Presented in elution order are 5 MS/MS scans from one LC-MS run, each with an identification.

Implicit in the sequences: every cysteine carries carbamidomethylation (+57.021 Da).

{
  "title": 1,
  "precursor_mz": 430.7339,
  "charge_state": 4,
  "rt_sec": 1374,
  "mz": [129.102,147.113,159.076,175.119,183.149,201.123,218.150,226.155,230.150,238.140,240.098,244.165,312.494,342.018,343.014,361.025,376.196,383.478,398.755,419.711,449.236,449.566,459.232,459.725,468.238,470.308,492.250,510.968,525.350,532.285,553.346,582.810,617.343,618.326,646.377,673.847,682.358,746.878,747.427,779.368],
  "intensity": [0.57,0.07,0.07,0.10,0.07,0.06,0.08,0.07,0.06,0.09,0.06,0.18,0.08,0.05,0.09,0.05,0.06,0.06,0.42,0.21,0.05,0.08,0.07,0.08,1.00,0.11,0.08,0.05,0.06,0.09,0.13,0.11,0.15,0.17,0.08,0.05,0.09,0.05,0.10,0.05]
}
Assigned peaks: 175.119 -> y1 | 226.155 -> int(KP) | 230.150 -> int(TK) | 238.140 -> y4^2+ | 312.494 -> y8^3+ | 376.196 -> y6^2+ | 419.711 -> y7^2+ | 459.232 -> y8-18^2+ | 459.725 -> y8-17^2+ | 468.238 -> y8^2+ | 532.285 -> y9^2+ | 582.810 -> y10^2+ | 618.326 -> y11^2+ | 673.847 -> y12-17^2+ | 682.358 -> y12^2+ | 746.878 -> y13^2+
Rank 1: KVEQATKPSFESGRR
Estimated confidence: 0.99
PTMs: none | Formula: C73H122N24O24 | Calculated mass: 1718.9064 Da | Share of listed intensity explained: 46% | Cleavages seen: 10 of 14 | Protein: RNA-binding motif protein, X chromosome (RBMX, P38159) | Residues: 80-94

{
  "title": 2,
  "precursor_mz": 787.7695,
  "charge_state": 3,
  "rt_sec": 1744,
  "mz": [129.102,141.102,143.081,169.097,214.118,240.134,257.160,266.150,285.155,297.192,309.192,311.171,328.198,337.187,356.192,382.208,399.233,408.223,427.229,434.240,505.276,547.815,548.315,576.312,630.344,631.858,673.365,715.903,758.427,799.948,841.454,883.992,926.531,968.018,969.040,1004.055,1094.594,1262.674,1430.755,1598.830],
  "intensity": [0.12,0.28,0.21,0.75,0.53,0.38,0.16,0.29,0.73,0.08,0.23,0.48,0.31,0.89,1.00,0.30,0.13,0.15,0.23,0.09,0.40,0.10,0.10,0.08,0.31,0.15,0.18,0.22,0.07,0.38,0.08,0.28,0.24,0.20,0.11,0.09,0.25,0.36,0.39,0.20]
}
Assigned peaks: 129.102 -> y1-18 | 143.081 -> b2 | 214.118 -> b3 | 240.134 -> int(AAP) | 257.160 -> a4 | 266.150 -> int(PAP) | 285.155 -> b4 | 297.192 -> int(PAK) | 311.171 -> int(AAAP) | 328.198 -> a5 | 337.187 -> int(APAP) | 356.192 -> b5 | 399.233 -> a6 | 427.229 -> b6 | 434.240 -> int(PAPAP) | 505.276 -> int(PAPAPA) | 547.815 -> y10^2+ | 548.315 -> y10^2+ isotope | 630.344 -> y5 | 631.858 -> y12^2+ | 715.903 -> y14^2+ | 799.948 -> y16^2+ | 883.992 -> y18^2+ | 926.531 -> y8
Rank 1: AAAAAAPAPAPAPAPAPAPAKPKEEK
Estimated confidence: 0.99
PTMs: none | Formula: C107H173N29O31 | Calculated mass: 2360.2852 Da | Share of listed intensity explained: 68% | Cleavages seen: 12 of 25 | Protein: Myosin light chain 1/3, skeletal muscle isoform (MYL1, P05976) | Residues: 12-37

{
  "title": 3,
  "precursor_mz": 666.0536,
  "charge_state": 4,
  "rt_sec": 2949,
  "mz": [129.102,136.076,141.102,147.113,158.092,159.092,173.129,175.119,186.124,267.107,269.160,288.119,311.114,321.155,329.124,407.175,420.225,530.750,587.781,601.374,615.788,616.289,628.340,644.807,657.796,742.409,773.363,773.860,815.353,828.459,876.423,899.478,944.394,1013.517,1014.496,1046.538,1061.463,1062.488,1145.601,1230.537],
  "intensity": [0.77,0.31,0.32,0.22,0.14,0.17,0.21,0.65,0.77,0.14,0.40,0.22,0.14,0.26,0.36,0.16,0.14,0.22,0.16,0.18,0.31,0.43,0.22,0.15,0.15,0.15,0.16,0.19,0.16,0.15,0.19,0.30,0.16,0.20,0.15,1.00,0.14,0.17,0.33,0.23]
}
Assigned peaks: 269.160 -> y2 | 615.788 -> y10^2+ | 616.289 -> y16^3+ | 773.363 -> y13^2+ | 773.860 -> y13^2+ isotope | 815.353 -> b8 | 944.394 -> b9 | 1013.517 -> y8
Rank 1: AGNEKEEGETADTVGCCSLRVEHI
Estimated confidence: 0.90
PTMs: only the fixed ones | Formula: C106H173N33O43S2 | Calculated mass: 2660.1806 Da | Share of listed intensity explained: 18% | Cleavages seen: 6 of 23 | Protein: DNA topoisomerase 1 (TOP1, P11387) | Residues: 489-512

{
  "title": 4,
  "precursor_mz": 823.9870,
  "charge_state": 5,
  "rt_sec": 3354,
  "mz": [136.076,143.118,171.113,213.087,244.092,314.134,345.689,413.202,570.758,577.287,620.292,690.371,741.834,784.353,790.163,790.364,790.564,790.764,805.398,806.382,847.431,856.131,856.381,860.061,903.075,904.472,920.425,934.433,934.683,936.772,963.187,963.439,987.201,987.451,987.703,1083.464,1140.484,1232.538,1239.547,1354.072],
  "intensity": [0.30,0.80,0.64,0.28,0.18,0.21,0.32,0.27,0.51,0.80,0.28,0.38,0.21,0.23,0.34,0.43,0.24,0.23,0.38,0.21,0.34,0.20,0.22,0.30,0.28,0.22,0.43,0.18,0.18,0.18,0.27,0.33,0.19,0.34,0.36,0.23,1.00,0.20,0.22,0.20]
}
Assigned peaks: 136.076 -> imm. Y | 143.118 -> a2 | 171.113 -> b2 | 314.134 -> int(PDT) | 345.689 -> y6^2+ | 413.202 -> int(PDTV) | 570.758 -> y10^2+ | 577.287 -> y5 | 620.292 -> y11^2+ | 690.371 -> y6 | 741.834 -> y13^2+ | 805.398 -> y7 | 920.425 -> y8 | 936.772 -> y24^3+
Rank 1: VAPDTVIHCEGEPIKREDEEESLNEVGYDDIGGCRK
Estimated confidence: 0.90
PTMs: only the fixed ones | Formula: C171H271N49O65S2 | Calculated mass: 4114.8848 Da | Share of listed intensity explained: 44% | Cleavages seen: 9 of 35 | Protein: Transitional endoplasmic reticulum ATPase (VCP, P55072) | Residues: 176-211

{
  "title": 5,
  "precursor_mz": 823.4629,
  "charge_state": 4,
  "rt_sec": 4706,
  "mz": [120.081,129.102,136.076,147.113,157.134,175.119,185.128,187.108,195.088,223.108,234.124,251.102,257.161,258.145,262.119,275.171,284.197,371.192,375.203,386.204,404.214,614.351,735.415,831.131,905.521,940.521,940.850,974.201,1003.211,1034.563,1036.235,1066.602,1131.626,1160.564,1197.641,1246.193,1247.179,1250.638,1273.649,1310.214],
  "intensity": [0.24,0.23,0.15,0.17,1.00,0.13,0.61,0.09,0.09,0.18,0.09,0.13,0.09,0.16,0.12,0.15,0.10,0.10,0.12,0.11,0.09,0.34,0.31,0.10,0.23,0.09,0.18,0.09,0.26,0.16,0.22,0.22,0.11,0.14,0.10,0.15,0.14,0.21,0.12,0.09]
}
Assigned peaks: 129.102 -> y1-18 | 147.113 -> y1 | 157.134 -> a2 | 185.128 -> b2 | 187.108 -> int(VS) | 257.161 -> y2-18 | 258.145 -> y2-17 | 275.171 -> y2 | 284.197 -> b3 | 371.192 -> int(IEQ) | 386.204 -> y3-18 | 404.214 -> y3 | 614.351 -> y5 | 940.521 -> y24^3+ | 940.850 -> y24^3+ isotope | 974.201 -> y25^3+ | 1003.211 -> y26^3+ | 1036.235 -> y27^3+ | 1066.602 -> y18^2+ | 1310.214 -> y22^2+
Rank 1: AIVSTTVETKEPEKEIRPALELLEPIEQK
Estimated confidence: 0.90
PTMs: none | Formula: C146H248N36O49 | Calculated mass: 3289.8021 Da | Share of listed intensity explained: 59% | Cleavages seen: 10 of 28 | Protein: Rab GDP dissociation inhibitor beta (GDI2, P50395) | Residues: 351-379

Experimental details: The sample is from Homo sapiens. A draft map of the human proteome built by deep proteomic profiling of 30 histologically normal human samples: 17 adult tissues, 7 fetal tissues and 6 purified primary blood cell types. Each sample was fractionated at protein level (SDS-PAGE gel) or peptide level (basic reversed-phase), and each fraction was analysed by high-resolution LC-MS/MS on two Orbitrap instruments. Recorded for this sample: clinical group: histologically normal; time: fetal; material: liver; extract: basic reversed-phase peptide fractionation; method: basic reversed-phase fractionation, LTQ Orbitrap Elite; fraction: 17. Fragmentation type: HCD.